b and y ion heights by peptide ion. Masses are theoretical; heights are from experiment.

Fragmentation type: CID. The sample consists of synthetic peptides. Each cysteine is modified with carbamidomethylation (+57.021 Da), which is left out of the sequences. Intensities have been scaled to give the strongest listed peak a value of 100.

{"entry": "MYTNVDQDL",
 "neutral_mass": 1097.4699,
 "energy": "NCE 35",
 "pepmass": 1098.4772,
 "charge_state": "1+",
 "peaks": [[375.187,2,"y3"],[396.159,2,"b3"],[490.214,6,"y4"],[510.202,7,"b4"],[589.283,8,"y5"],[609.270,67,"b5"],[703.326,14,"y6"],[724.297,39,"b6"],[804.373,31,"y7"],[852.356,48,"b7"],[967.437,100,"y8"]]}

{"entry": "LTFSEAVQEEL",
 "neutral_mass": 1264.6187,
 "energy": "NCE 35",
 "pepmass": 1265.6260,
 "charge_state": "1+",
 "peaks": [[390.187,1,"y3"],[518.246,6,"y4"],[617.314,15,"y5"],[649.319,6,"b6"],[688.351,4,"y6"],[748.388,28,"b7"],[817.394,6,"y7"],[876.446,25,"b8"],[904.426,4,"y8"],[1005.489,54,"b9"],[1051.494,9,"y9"],[1134.531,100,"b10"],[1152.542,6,"y10"]]}

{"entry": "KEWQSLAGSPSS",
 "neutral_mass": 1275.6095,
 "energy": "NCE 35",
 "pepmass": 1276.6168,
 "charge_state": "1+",
 "peaks": [[444.224,1,"b3"],[572.283,3,"b4"],[618.309,1,"y7"],[659.315,4,"b5"],[705.341,1,"y8"],[772.399,15,"b6"],[833.400,2,"y9"],[843.436,25,"b7"],[900.457,14,"b8"],[987.489,100,"b9"],[1019.479,5,"y10"],[1084.542,3,"b10"],[1148.522,1,"y11"],[1171.574,21,"b11"]]}

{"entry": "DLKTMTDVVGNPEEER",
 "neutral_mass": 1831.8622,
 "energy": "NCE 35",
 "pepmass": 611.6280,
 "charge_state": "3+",
 "peaks": [[229.118,4,"b2"],[295.154,4,"b5^2"],[304.162,5,"y2"],[330.153,48,"y5^2"],[357.213,4,"b3"],[387.175,23,"y6^2"],[403.192,3,"b7^2"],[415.686,19,"y7^2"],[433.204,11,"y3"],[452.726,27,"b8^2"],[458.261,4,"b4"],[465.220,31,"y8^2"],[502.260,92,"b9^2"],[514.754,7,"y9^2"],[530.771,38,"b10^2"],[562.247,10,"y4"],[572.267,2,"y10^2"],[587.792,83,"b11^2"],[589.301,20,"b5"],[622.791,1,"y11^2"],[636.319,4,"b12^2"],[659.299,80,"y5"],[688.312,2,"y12^2"],[690.349,6,"b6"],[700.840,17,"b13^2"],[738.835,3,"y13^2"],[773.342,37,"y6"],[802.883,14,"y14^2"],[805.376,15,"b7"],[829.883,11,"b15^2"],[830.364,100,"y7"],[859.425,5,"y15^2"],[904.444,57,"b8"],[929.432,20,"y8"],[1003.513,19,"b9"],[1060.534,11,"b10"],[1174.577,8,"b11"]]}

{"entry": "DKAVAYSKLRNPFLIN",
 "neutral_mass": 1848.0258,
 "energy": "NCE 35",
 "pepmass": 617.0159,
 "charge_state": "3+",
 "peaks": [[244.129,4,"b2"],[246.145,4,"y2"],[315.166,3,"b3"],[359.229,1,"y3"],[414.235,4,"b4"],[485.272,3,"b5"],[488.777,2,"b9^2"],[557.840,3,"y9^2"],[601.356,1,"y10^2"],[603.350,3,"y5"],[623.849,2,"b11^2"],[648.335,2,"b6"],[672.375,1,"b12^2"],[682.888,4,"y11^2"],[717.393,1,"y6"],[718.406,7,"y12^2"],[735.367,2,"b7"],[745.909,16,"b13^2"],[767.941,19,"y13^2"],[802.451,84,"b14^2"],[803.459,70,"y14^2"],[858.993,100,"b15^2"],[986.578,1,"y8"]]}

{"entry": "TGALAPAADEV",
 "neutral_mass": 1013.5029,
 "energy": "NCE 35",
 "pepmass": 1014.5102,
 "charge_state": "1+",
 "peaks": [[414.235,2,"b5"],[511.287,2,"b6"],[582.325,4,"b7"],[601.283,100,"y6"],[653.362,9,"b8"],[672.320,25,"y7"],[768.389,10,"b9"],[785.404,4,"y8"],[856.441,2,"y9"],[897.431,28,"b10"]]}

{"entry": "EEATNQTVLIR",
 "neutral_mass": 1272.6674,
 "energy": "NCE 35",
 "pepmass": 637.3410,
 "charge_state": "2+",
 "peaks": [[259.092,5,"b2"],[288.203,22,"y2"],[330.130,2,"b3"],[401.287,100,"y3"],[422.256,2,"y7^2"],[431.177,3,"b4"],[472.780,11,"y8^2"],[500.355,25,"y4"],[508.298,19,"y9^2"],[545.220,3,"b5"],[572.820,1,"y10^2"],[601.403,45,"y5"],[673.279,4,"b6"],[729.462,28,"y6"],[774.326,3,"b7"],[843.505,33,"y7"],[873.395,12,"b8"],[944.552,18,"y8"],[986.479,7,"b9"],[1015.589,25,"y9"],[1099.563,13,"b10"]]}

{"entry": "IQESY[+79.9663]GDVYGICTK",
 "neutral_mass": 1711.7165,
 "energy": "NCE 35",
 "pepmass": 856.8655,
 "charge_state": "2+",
 "peaks": [[242.150,3,"b2"],[371.193,18,"b3"],[408.191,65,"y3"],[420.718,1,"y7^2"],[458.225,5,"b4"],[478.231,3,"y8^2"],[506.742,1,"y9^2"],[521.275,11,"y4"],[578.297,80,"y5"],[628.257,8,"y10^2"],[671.773,6,"y11^2"],[701.254,14,"b5"],[736.294,18,"y12^2"],[741.360,100,"y6"],[758.276,12,"b6"],[800.323,29,"y13^2"],[840.428,49,"y7"],[873.303,12,"b7"],[955.455,18,"y8"],[972.371,34,"b8"],[1012.477,61,"y9"],[1135.434,32,"b9"],[1192.456,8,"b10"],[1255.506,25,"y10"],[1305.540,49,"b11"],[1342.538,58,"y11"],[1465.571,5,"b12"],[1471.581,28,"y12"],[1566.618,6,"b13"]]}

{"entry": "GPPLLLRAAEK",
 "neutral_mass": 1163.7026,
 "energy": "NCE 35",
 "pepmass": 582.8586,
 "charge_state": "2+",
 "peaks": [[252.134,10,"b3"],[276.155,9,"y2"],[347.193,8,"y3"],[365.218,12,"b4"],[374.247,2,"b7^2"],[400.753,2,"y7^2"],[409.766,2,"b8^2"],[418.230,16,"y4"],[445.285,2,"b9^2"],[478.302,29,"b5"],[505.821,27,"y9^2"],[509.806,12,"b10^2"],[554.348,27,"y10^2"],[574.331,70,"y5"],[591.386,8,"b6"],[687.415,59,"y6"],[747.488,19,"b7"],[800.499,44,"y7"],[818.525,11,"b8"],[889.562,46,"b9"],[913.583,20,"y8"],[1010.636,100,"y9"],[1018.604,67,"b10"]]}

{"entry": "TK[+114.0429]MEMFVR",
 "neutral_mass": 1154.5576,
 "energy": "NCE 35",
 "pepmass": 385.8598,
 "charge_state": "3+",
 "peaks": [[172.600,2,"b2^2"],[175.119,9,"y1"],[211.132,20,"y3^2"],[238.120,4,"b3^2"],[274.187,47,"y2"],[276.652,22,"y4^2"],[302.642,13,"b4^2"],[341.173,4,"y5^2"],[344.193,16,"b2"],[368.162,50,"b5^2"],[406.693,17,"y6^2"],[421.256,100,"y3"],[441.696,16,"b6^2"],[475.233,6,"b3"],[491.230,3,"b7^2"],[552.296,26,"y4"],[604.276,25,"b4"],[681.339,4,"y5"],[735.316,10,"b5"],[882.385,1,"b6"]]}

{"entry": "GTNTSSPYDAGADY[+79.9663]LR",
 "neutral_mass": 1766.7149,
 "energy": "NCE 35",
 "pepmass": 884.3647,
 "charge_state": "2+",
 "peaks": [[288.203,1,"y2"],[374.167,4,"b4"],[461.199,2,"b5"],[531.233,13,"y3"],[548.231,5,"b6"],[610.753,3,"y10^2"],[645.284,1,"b7"],[646.260,9,"y4"],[654.269,3,"y11^2"],[697.785,1,"y12^2"],[717.297,5,"y5"],[748.309,3,"y13^2"],[774.318,28,"y6"],[805.330,7,"y14^2"],[808.347,3,"b8"],[845.355,23,"y7"],[855.854,1,"y15^2"],[923.374,7,"b9"],[960.382,17,"y8"],[994.411,6,"b10"],[1051.433,2,"b11"],[1122.470,4,"b12"],[1123.446,6,"y9"],[1220.498,100,"y10"],[1237.497,3,"b13"],[1307.530,30,"y11"],[1394.562,13,"y12"],[1480.526,1,"b14"],[1495.610,3,"y13"],[1593.610,2,"b15"]]}